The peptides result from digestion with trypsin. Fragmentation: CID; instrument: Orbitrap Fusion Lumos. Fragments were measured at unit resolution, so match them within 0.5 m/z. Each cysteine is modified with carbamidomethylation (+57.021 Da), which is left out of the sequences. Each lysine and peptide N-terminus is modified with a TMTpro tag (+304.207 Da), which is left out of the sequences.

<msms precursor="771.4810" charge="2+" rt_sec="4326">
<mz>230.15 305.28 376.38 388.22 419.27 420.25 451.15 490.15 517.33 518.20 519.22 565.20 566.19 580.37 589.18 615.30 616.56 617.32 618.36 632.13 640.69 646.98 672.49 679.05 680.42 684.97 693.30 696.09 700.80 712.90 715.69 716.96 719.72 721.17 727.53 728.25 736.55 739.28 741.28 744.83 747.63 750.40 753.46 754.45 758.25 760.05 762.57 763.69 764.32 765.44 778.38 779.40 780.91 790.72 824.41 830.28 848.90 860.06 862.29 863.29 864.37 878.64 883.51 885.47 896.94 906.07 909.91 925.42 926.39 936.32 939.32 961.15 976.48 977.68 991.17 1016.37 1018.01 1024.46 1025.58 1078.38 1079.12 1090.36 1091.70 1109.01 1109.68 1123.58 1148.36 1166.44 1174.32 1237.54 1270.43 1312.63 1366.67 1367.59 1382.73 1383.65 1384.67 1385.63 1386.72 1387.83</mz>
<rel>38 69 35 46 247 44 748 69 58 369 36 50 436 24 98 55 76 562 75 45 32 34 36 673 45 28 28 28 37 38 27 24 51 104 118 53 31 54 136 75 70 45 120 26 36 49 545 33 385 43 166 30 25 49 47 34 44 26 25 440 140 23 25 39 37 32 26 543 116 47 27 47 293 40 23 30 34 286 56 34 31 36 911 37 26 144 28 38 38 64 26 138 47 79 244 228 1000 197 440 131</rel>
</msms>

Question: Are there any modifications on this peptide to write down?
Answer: Nope.

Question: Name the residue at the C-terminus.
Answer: That is lysine (K).

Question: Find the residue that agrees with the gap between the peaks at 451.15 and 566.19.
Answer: Taking the difference yields 115.04, in agreement with aspartate (D), residue mass 115.03.

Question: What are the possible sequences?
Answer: NVVFVIDK
Conf.: confident, 99%

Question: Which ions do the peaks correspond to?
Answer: b1 at 419.27 | b1 M+1 at 420.25 | y1 at 451.15 | a2 at 490.15 | b2 at 518.20 | b2 M+1 at 519.22 | y2 at 566.19 | a3 at 589.18 | b3 at 617.32 | b3 M+1 at 618.36 | p-H2O++ at 762.57 | b4 at 764.32 | b4 M+1 at 765.44 | y4 at 778.38 | y4 M+1 at 779.40 | b5 at 863.29 | b5 M+1 at 864.37 | y5 at 925.42 | y5 M+1 at 926.39 | b6 at 976.48 | y6 at 1024.46 | y6 M+1 at 1025.58 | b7 at 1091.70 | y7 at 1123.58